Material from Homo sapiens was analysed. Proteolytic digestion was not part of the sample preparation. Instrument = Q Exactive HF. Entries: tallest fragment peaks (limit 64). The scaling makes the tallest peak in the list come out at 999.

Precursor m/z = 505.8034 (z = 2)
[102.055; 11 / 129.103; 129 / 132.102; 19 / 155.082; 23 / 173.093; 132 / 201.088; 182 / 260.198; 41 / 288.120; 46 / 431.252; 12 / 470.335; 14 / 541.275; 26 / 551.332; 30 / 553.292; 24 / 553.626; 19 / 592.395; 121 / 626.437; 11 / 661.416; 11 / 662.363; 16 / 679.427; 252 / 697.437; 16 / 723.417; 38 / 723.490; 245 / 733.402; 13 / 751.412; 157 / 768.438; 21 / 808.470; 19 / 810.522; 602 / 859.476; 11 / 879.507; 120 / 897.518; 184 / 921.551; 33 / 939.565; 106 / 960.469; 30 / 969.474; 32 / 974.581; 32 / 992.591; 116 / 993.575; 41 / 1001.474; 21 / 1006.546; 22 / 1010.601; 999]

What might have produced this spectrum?
* AESPRPLKL, probability 99%

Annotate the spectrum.
prec+ at 1010.60, y7+ at 810.52, y6+ at 723.49, b2+ at 201.09, b7+ at 751.41, a2+ at 173.09, PRPLK internal at 592.40, b8+ at 879.51, y8+ at 939.57, b3+ at 288.12, y2+ at 260.20, a7+ at 723.42, y8-H2O+ at 921.55, b5+ at 541.28, y1+ at 132.10, y4+ at 470.34, b7-H2O+ at 733.40, b8-H2O++ at 431.25, immonium E at 102.06, y5+ at 626.44

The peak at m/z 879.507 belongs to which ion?
The peak at m/z 879.507 is b8+: the first 8 residues (AESPRPLK), charge 1+.

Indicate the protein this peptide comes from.
H(+)/Cl(-) exchange transporter 3 (CLCN3, P51790), residues 743 to 751.

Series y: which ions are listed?
y1, y2, y4, y5, y6, y7 and y8.